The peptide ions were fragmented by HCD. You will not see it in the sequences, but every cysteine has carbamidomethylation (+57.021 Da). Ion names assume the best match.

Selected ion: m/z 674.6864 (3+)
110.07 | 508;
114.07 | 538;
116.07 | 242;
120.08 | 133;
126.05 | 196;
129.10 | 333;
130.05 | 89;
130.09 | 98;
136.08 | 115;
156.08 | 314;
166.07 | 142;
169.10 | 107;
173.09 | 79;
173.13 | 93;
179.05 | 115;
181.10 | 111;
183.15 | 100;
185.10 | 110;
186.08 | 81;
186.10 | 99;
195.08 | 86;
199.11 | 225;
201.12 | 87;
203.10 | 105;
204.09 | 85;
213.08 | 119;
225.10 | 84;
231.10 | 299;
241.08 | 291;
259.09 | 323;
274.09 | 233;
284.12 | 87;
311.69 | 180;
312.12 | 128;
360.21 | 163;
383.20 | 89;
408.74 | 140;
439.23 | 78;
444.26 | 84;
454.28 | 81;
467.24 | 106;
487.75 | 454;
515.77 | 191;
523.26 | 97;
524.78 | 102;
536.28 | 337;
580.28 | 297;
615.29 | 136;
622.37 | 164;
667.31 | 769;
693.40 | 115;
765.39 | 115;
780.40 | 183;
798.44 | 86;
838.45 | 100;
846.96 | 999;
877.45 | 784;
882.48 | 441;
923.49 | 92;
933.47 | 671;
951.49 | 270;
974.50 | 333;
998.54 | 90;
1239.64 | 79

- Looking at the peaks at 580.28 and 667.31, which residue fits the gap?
  Between the peaks lies a gap of 87.03, matching serine (S), for which the residue mass is 87.03.

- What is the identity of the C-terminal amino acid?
  Alanine (A)

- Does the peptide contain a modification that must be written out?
  None.

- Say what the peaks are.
  y(5)+ 523.26; y(6)+ 580.28; y(7)+ 667.31; y(8)+ 780.40; y(9)+ 877.45; y(9)++ 439.23; y(10)+ 974.50; y(10)++ 487.75; y(11)++ 536.28; y(13)+ 1239.64; y(16)++ 798.44; y(17)++ 846.96; y(18)++ 882.48; b(2)+ 259.09; b(9)+ 951.49; y(17)-NH3++ 838.45; b(2)-H2O+ 241.08; b(3)-H2O+ 312.12; b(7)-H2O+ 765.39; b(7)-H2O++ 383.20; b(9)-H2O+ 933.47; b(9)-H2O++ 467.24; b(10)-H2O++ 515.77; a(2)+ 231.10; a(9)+ 923.49; AP internal 169.10; SL-CO internal 173.13; SL internal 201.12; PSLR internal 454.28; PSLRPA internal 622.37; imm(Y) 136.08

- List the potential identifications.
  EEAPSLRPAPPPISGGGYRA
Match confidence: near certain, 99%

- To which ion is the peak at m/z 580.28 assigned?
  m/z 580.28 is identified as y(6)+, representing the last 6 residues (GGGYRA), charge 1+.

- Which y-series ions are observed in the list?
  y5, y6, y7, y8, y9, y10, y11, y13, y16, y17 and y18.

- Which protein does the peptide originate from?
  Fibrinogen beta chain (FGB, P02675), residues 54 to 73.

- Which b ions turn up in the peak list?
  b2 and b9.